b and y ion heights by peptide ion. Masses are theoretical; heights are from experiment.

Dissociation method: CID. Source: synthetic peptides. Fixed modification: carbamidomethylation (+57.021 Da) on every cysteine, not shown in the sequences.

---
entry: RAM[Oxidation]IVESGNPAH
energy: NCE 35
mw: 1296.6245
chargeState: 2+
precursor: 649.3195
mass_to_charge: [227.114, 228.146, 324.167, 356.156, 358.692, 375.181, 402.208, 430.718, 438.210, 462.233, 487.740, 488.265, 495.231, 536.266, 571.785, 582.263, 587.333, 711.306, 716.376, 803.408, 810.374, 860.429, 923.458, 974.472, 1070.494, 1071.525, 1141.531, 1142.562]
abundance: [12, 3, 228, 1, 2, 9, 7, 2, 18, 1, 45, 41, 27, 73, 58, 132, 97, 34, 185, 37, 29, 45, 5, 729, 3, 14, 12, 999]
annotation: ["y2+", "b2+", "y3+", "y7++", "b6++", "b3+", "b7++", "b8++", "y4+", "y9++", "b9++", "b4+", "y5+", "b10++", "b11++", "y6+", "b5+", "y7+", "b6+", "b7+", "y8+", "b8+", "y9+", "b9+", "y10+", "b10+", "y11+", "b11+"]

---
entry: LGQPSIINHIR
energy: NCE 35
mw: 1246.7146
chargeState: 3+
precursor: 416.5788
mass_to_charge: [171.113, 175.119, 213.135, 270.156, 288.203, 299.171, 326.698, 383.240, 396.224, 425.262, 426.756, 475.283, 480.767, 483.256, 537.309, 539.305, 539.312, 567.823, 596.340, 652.389, 709.424, 765.473, 823.467, 852.505, 949.558, 960.526]
abundance: [36, 5, 1, 8, 7, 92, 47, 14, 2, 4, 20, 999, 1, 2, 1, 118, 118, 295, 8, 7, 1, 2, 1, 2, 2, 1]
annotation: ["b2+", "y1+", "y3++", "y4++", "y2+", "b3+", "y5++", "y6++", "b4+", "y3+", "y7++", "y8++", "b9++", "b5+", "b10++", "y4+", "y9++", "y10++", "b6+", "y5+", "b7+", "y6+", "b8+", "y7+", "y8+", "b9+"]

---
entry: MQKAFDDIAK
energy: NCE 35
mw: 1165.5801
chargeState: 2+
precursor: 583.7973
mass_to_charge: [218.150, 260.106, 281.148, 331.234, 361.171, 388.201, 390.200, 418.684, 446.261, 454.248, 459.238, 475.226, 510.745, 518.277, 561.288, 606.307, 708.356, 721.334, 779.393, 836.361, 907.488, 949.445, 1020.482, 1035.547]
abundance: [45, 305, 4, 173, 24, 82, 5, 20, 446, 299, 231, 20, 114, 126, 393, 56, 456, 342, 950, 238, 999, 56, 217, 55]
annotation: ["y2+", "b2+", "y5++", "y3+", "b6++", "b3+", "y7++", "b7++", "y4+", "y8++", "b4+", "b8++", "b9++", "y9++", "y5+", "b5+", "y6+", "b6+", "y7+", "b7+", "y8+", "b8+", "b9+", "y9+"]

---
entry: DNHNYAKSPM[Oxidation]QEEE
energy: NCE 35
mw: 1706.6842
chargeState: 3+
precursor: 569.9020
mass_to_charge: [184.072, 230.077, 241.093, 277.103, 322.625, 358.143, 367.136, 406.146, 422.191, 465.707, 481.179, 497.213, 532.732, 534.204, 614.264, 644.242, 651.780, 671.285, 681.240, 715.279, 716.302, 739.814, 778.292, 780.823, 843.374, 865.324, 930.406, 993.419, 1027.459, 1064.456, 1174.495, 1227.520, 1302.553]
abundance: [1, 2, 32, 41, 4, 43, 3, 20, 190, 89, 9, 12, 5, 71, 3, 34, 231, 3, 10, 198, 673, 7, 29, 999, 6, 162, 3, 22, 1, 1, 1, 1, 1]
annotation: ["b3++", "b2+", "b4++", "y2+", "b5++", "b6++", "b3+", "y3+", "b7++", "b8++", "b4+", "y8++", "y9++", "y4+", "y10++", "b5+", "b11++", "y11++", "y5+", "b6+", "b12++", "y12++", "y6+", "b13++", "b7+", "y7+", "b8+", "y8+", "b9+", "y9+", "b10+", "y10+", "b11+"]

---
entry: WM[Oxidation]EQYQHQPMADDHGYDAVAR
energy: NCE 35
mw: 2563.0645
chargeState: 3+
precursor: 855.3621
mass_to_charge: [246.156, 266.148, 334.122, 345.224, 376.190, 416.262, 444.720, 463.165, 502.233, 510.206, 531.289, 559.747, 574.235, 591.223, 595.265, 660.786, 688.282, 694.352, 709.312, 751.373, 754.286, 773.341, 781.314, 838.827, 841.871, 882.345, 888.432, 907.357, 935.867, 987.432, 1003.459, 1017.399, 1019.404, 1051.461, 1074.912, 1110.431, 1115.982, 1118.486, 1147.463, 1159.965, 1189.500, 1189.523, 1195.484, 1244.515, 1320.564, 1375.556, 1417.616, 1446.593, 1545.675, 1561.620, 1676.647]
abundance: [7, 22, 73, 12, 32, 305, 247, 114, 215, 70, 116, 67, 59, 59, 141, 78, 120, 106, 999, 509, 165, 204, 118, 251, 340, 55, 319, 122, 66, 416, 156, 56, 139, 96, 356, 46, 592, 155, 272, 114, 158, 158, 140, 17, 32, 51, 178, 15, 24, 82, 45]
annotation: ["y2+", "y5++", "b2+", "y3+", "y7++", "y4+", "y8++", "b3+", "y9++", "b7++", "y5+", "y10++", "b8++", "b4+", "y11++", "y12++", "b10++", "y6+", "y13++", "y7+", "b5+", "y14++", "b12++", "b13++", "y15++", "b6+", "y8+", "b14++", "b15++", "y17++", "y9+", "b16++", "b7+", "y18++", "b17++", "b18++", "y19++", "y10+", "b8+", "b19++", "y20++", "y11+", "b20++", "b9+", "y12+", "b10+", "y13+", "b11+", "y14+", "b12+", "b13+"]

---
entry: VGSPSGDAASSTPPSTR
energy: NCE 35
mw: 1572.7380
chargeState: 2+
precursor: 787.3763
mass_to_charge: [244.129, 276.167, 341.182, 363.199, 428.214, 452.230, 460.251, 485.235, 487.749, 545.262, 557.304, 573.773, 600.262, 617.289, 658.352, 665.815, 671.299, 709.331, 737.842, 742.337, 745.384, 829.369, 832.416, 903.453, 916.401, 974.490, 1017.448, 1089.517, 1114.501, 1146.539, 1211.554, 1233.571, 1298.586, 1330.623, 1399.634, 1417.655]
abundance: [3, 10, 5, 10, 17, 3, 42, 8, 2, 4, 999, 3, 49, 6, 175, 656, 31, 210, 36, 75, 152, 31, 306, 181, 30, 140, 181, 35, 7, 61, 4, 30, 5, 20, 12, 2]
annotation: ["b3+", "y2+", "b4+", "y3+", "b5+", "y9++", "y4+", "b6+", "y10++", "y11++", "y5+", "y12++", "b7+", "y13++", "y6+", "y14++", "b8+", "y15++", "y16++", "b9+", "y7+", "b10+", "y8+", "y9+", "b11+", "y10+", "b12+", "y11+", "b13+", "y12+", "b14+", "y13+", "b15+", "y14+", "b16+", "y15+"]

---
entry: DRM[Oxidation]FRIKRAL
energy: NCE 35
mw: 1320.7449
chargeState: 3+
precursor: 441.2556
mass_to_charge: [136.571, 283.623, 300.713, 361.674, 418.216, 452.298, 482.263, 487.335, 525.816, 560.314, 566.239, 600.419, 603.866, 722.340, 756.520, 835.424, 963.519]
abundance: [22, 35, 147, 935, 112, 586, 208, 477, 503, 135, 169, 999, 582, 23, 18, 12, 13]
annotation: ["b2++", "b4++", "y5++", "b5++", "b6++", "y7++", "b7++", "y4+", "y8++", "b8++", "b4+", "y5+", "y9++", "b5+", "y6+", "b6+", "b7+"]

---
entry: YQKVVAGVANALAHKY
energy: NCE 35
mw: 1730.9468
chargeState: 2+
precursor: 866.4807
mass_to_charge: [292.129, 310.176, 420.224, 423.248, 444.240, 447.235, 518.272, 519.293, 522.285, 551.306, 607.338, 618.361, 631.356, 643.367, 656.872, 689.398, 702.393, 711.896, 720.920, 746.420, 775.944, 784.949, 816.436, 845.488, 887.473, 916.525, 986.542, 1030.568, 1043.563, 1101.605, 1114.600, 1213.669, 1214.689, 1285.726, 1312.737, 1422.785, 1440.832, 1568.891]
abundance: [129, 78, 70, 3, 3, 106, 111, 403, 8, 7, 21, 229, 79, 7, 22, 281, 87, 85, 436, 72, 999, 136, 165, 213, 340, 119, 119, 53, 754, 62, 783, 778, 459, 197, 366, 164, 123, 1]
annotation: ["b2+", "y2+", "b3+", "b8++", "y8++", "y3+", "y4+", "b4+", "y10++", "b11++", "y12++", "b5+", "y5+", "b13++", "y13++", "b6+", "y6+", "b14++", "y14++", "b7+", "b15++", "y15++", "y7+", "b8+", "y8+", "b9+", "y9+", "b10+", "y10+", "b11+", "y11+", "y12+", "b12+", "b13+", "y13+", "b14+", "y14+", "y15+"]

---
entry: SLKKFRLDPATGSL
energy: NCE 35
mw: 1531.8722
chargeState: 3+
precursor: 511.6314
mass_to_charge: [201.123, 219.134, 229.160, 276.155, 329.218, 377.203, 380.745, 437.287, 448.240, 457.313, 465.256, 494.801, 543.327, 545.293, 578.846, 602.838, 629.369, 657.880, 660.320, 666.885, 701.396, 773.404, 929.505, 988.594, 1156.684]
abundance: [14, 32, 1, 10, 1, 21, 1, 4, 2, 2, 1, 199, 5, 70, 98, 5, 125, 176, 3, 10, 999, 1, 1, 8, 1]
annotation: ["b2+", "y2+", "b4++", "y3+", "b3+", "y4+", "b6++", "b7++", "y5+", "b4+", "y9++", "b8++", "b9++", "y6+", "b10++", "y11++", "b11++", "b12++", "y7+", "y12++", "b13++", "y8+", "y9+", "b8+", "b10+"]

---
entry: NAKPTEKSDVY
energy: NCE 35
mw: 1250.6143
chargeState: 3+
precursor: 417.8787
mass_to_charge: [182.081, 186.087, 256.645, 281.150, 306.155, 314.182, 321.166, 370.677, 385.214, 411.235, 421.201, 428.730, 469.727, 486.243, 512.283, 533.774, 535.777, 569.293, 611.304, 641.325, 740.346, 769.420, 841.394, 856.452, 938.447]
abundance: [352, 36, 3, 12, 3, 38, 16, 4, 19, 2, 1, 5, 20, 42, 25, 67, 999, 41, 14, 34, 6, 4, 1, 1, 6]
annotation: ["y1+", "b2+", "b5++", "y2+", "y5++", "b3+", "b6++", "y6++", "b7++", "b4+", "y7++", "b8++", "y8++", "b9++", "b5+", "y9++", "b10++", "y10++", "y5+", "b6+", "y6+", "b7+", "y7+", "b8+", "y8+"]

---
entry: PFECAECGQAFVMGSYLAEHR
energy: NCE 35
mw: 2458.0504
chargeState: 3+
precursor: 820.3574
mass_to_charge: [245.128, 256.632, 312.178, 313.174, 374.171, 438.222, 441.220, 466.733, 512.258, 532.253, 534.202, 581.787, 605.239, 625.342, 655.322, 734.281, 783.380, 788.405, 863.395, 875.437, 894.312, 927.917, 932.458, 951.333, 963.435, 1043.451, 1063.499, 1079.392, 1107.972, 1142.977, 1150.429, 1162.567, 1181.506, 1297.498, 1309.636, 1380.673, 1396.566, 1527.607, 1565.753, 1834.723, 1947.807]
abundance: [76, 10, 141, 56, 161, 35, 102, 111, 238, 78, 100, 284, 135, 498, 211, 306, 389, 757, 335, 150, 110, 458, 488, 67, 431, 318, 466, 70, 999, 171, 364, 173, 287, 287, 147, 52, 82, 45, 8, 28, 10]
annotation: ["b2+", "y4++", "y2+", "y5++", "b3+", "y7++", "y3+", "y8++", "y4+", "y9++", "b4+", "y10++", "b5+", "y5+", "y11++", "b6+", "y14++", "y6+", "y15++", "y7+", "b7+", "y16++", "y8+", "b8+", "y17++", "y18++", "y9+", "b9+", "y19++", "b20++", "b10+", "y10+", "y20++", "b11+", "y11+", "y12+", "b12+", "b13+", "y14+", "b16+", "b17+"]

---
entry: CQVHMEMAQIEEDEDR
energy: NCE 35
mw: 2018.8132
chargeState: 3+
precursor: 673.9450
mass_to_charge: [210.098, 263.116, 267.611, 289.096, 290.146, 328.636, 332.133, 388.165, 393.157, 396.654, 419.188, 453.196, 458.677, 494.196, 517.225, 525.224, 534.215, 552.744, 558.225, 614.767, 618.264, 656.264, 663.258, 743.810, 748.306, 785.307, 792.301, 801.323, 816.835, 865.845, 866.369, 905.385, 916.347, 923.358, 930.399, 987.385, 1033.443, 1104.480, 1115.443, 1228.527, 1235.521, 1357.570, 1364.563]
abundance: [1, 6, 1, 14, 36, 3, 7, 9, 23, 10, 44, 120, 62, 135, 98, 23, 160, 79, 999, 783, 92, 295, 332, 144, 10, 44, 793, 65, 17, 33, 62, 342, 85, 56, 7, 130, 67, 51, 147, 23, 7, 3, 2]
annotation: ["y3++", "b4++", "y4++", "b2+", "y2+", "b5++", "y5++", "b3+", "b6++", "y6++", "y3+", "y7++", "b7++", "b8++", "y8++", "b4+", "y4+", "y9++", "b9++", "b10++", "y10++", "b5+", "y5+", "b12++", "y12++", "b6+", "y6+", "b13++", "y13++", "b14++", "y14++", "y7+", "b7+", "b15++", "y15++", "b8+", "y8+", "y9+", "b9+", "b10+", "y10+", "b11+", "y11+"]

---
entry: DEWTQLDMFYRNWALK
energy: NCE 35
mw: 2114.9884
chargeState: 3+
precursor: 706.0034
mass_to_charge: [245.077, 259.160, 260.197, 316.182, 331.234, 394.232, 431.156, 475.764, 517.313, 532.204, 549.298, 614.818, 631.356, 660.262, 672.332, 728.874, 743.327, 773.346, 787.457, 792.903, 843.427, 888.373, 893.388, 928.907, 950.521, 985.449, 1000.988, 1019.414, 1097.589, 1166.482, 1228.630, 1329.546, 1343.656, 1599.690]
abundance: [101, 1, 3, 1, 2, 6, 82, 16, 2, 55, 32, 75, 7, 23, 150, 254, 2, 28, 1, 338, 999, 10, 4, 57, 4, 87, 1, 7, 1, 5, 3, 1, 1, 1]
annotation: ["b2+", "y4++", "y2+", "y5++", "y3+", "y6++", "b3+", "y7++", "y4+", "b4+", "y8++", "y9++", "y5+", "b5+", "y10++", "y11++", "b11++", "b6+", "y6+", "y12++", "y13++", "b7+", "b13++", "b14++", "y7+", "b15++", "y15++", "b8+", "y8+", "b9+", "y9+", "b10+", "y10+", "b12+"]